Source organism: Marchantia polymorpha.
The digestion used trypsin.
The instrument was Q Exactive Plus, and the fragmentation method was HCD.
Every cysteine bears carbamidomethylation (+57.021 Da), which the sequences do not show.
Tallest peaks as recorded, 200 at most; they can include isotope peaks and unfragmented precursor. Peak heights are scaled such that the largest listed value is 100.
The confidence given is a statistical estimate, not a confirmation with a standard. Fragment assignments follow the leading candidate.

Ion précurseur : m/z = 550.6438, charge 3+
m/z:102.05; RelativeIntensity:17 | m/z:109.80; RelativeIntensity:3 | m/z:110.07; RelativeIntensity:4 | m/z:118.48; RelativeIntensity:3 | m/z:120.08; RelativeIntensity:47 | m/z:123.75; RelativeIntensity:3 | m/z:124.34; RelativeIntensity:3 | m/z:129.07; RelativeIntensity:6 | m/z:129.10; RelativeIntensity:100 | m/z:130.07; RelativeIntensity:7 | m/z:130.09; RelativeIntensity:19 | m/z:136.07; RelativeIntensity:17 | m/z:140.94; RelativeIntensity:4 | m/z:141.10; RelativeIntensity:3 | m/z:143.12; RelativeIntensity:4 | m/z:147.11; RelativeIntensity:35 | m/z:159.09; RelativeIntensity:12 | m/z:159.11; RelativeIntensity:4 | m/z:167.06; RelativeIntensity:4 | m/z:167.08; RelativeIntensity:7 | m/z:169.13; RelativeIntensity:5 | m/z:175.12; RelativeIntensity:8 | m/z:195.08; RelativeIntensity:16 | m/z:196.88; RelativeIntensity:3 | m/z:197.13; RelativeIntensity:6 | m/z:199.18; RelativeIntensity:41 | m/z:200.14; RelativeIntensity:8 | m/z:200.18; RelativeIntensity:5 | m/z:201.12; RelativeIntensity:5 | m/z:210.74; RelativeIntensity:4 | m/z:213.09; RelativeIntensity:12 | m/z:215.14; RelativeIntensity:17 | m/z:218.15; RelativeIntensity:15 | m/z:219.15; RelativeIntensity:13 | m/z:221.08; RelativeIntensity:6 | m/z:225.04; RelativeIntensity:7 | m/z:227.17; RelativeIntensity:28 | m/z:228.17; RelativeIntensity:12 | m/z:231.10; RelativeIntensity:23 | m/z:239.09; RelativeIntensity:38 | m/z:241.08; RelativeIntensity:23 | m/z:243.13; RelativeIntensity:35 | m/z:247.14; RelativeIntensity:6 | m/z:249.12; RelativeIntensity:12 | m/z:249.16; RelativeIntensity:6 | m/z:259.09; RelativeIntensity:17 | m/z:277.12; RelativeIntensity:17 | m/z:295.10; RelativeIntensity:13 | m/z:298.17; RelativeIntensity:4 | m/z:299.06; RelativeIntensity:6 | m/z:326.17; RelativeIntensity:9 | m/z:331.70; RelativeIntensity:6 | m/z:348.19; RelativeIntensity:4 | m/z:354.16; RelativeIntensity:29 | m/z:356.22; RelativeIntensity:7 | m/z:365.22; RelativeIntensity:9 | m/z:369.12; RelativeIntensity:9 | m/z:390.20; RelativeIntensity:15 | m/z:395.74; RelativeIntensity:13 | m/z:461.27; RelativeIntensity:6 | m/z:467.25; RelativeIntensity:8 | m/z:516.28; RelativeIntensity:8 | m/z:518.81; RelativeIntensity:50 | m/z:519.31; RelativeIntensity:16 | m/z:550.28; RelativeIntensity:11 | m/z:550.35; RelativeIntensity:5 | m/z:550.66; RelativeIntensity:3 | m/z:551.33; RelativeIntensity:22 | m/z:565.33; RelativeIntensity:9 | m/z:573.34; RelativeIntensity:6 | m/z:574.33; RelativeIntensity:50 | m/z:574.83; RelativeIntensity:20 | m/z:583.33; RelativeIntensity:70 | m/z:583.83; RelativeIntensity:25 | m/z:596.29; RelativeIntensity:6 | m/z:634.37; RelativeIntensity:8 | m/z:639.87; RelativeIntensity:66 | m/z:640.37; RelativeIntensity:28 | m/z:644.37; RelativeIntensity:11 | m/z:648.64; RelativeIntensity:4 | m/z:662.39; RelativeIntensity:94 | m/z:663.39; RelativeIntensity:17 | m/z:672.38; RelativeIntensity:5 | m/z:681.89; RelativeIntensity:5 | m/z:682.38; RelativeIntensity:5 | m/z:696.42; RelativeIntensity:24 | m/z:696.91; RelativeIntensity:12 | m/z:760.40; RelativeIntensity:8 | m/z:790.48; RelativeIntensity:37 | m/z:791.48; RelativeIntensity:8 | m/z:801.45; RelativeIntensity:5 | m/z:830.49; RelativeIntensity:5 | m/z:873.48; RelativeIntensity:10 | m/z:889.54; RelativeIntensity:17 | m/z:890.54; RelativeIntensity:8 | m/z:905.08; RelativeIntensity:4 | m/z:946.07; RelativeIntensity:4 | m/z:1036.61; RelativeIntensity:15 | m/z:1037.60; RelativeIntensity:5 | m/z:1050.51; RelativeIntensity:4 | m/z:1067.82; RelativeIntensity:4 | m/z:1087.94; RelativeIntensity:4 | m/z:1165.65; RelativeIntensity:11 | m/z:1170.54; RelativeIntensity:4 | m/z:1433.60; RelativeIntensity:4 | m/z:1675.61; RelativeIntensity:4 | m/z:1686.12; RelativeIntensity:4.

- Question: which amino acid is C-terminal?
  Residue: lysine (K).

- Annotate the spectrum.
  * 147.11 = y1 +K
* 218.15 = y2 +A
* 365.22 = y3 +F
* 565.33 = y5 +SL
* 662.39 = y6 +P
* 331.70 = y6^2
* 790.48 = y7 +K
* 395.74 = y7^2
* 889.54 = y8 +V
* 1036.61 = y9 +F
* 518.81 = y9^2
* 1165.65 = y10 +E
* 583.33 = y10^2
* 639.87 = y11^2 +L
* 696.42 = y12^2 +L
* 259.09 = b2 +EE
* 129.10 = y1-H2O
* 130.09 = y1-NH3
* 200.14 = y2-H2O
* 201.12 = y2-NH3
* 348.19 = y3-NH3
* 461.27 = y4-NH3
* 644.37 = y6-H2O
* 574.33 = y10-H2O^2
* 241.08 = b2-H2O
* 354.16 = b3-H2O
* 467.25 = b4-H2O
* 596.29 = b5-H2O
* 102.05 = a1
* 231.10 = a2
* 199.18 = int(LL-CO)
* 215.14 = int(EL-CO)
* 219.15 = int(FV-CO)
* 227.17 = int(LL)
* 228.17 = int(VK)
* 243.13 = int(EL)
* 247.14 = int(FV)
* 249.12 = int(EF-CO)
* 277.12 = int(EF)
* 356.22 = int(ELL)
* 390.20 = int(LEF)
* 516.28 = int(PSLFA)
* 120.08 = imm. F
* 200.18 = int(LL-CO) M+1
* 519.31 = y9^2 M+1
* 574.83 = y10-H2O^2 M+1
* 583.83 = y10^2 M+1
* 640.37 = y11^2 M+1
* 663.39 = y6 M+1
* 696.91 = y12^2 M+1
* 791.48 = y7 M+1
* 890.54 = y8 M+1

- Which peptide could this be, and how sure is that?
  {"EELLEFVKPSLFAK": "99%"}

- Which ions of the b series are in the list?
  b2.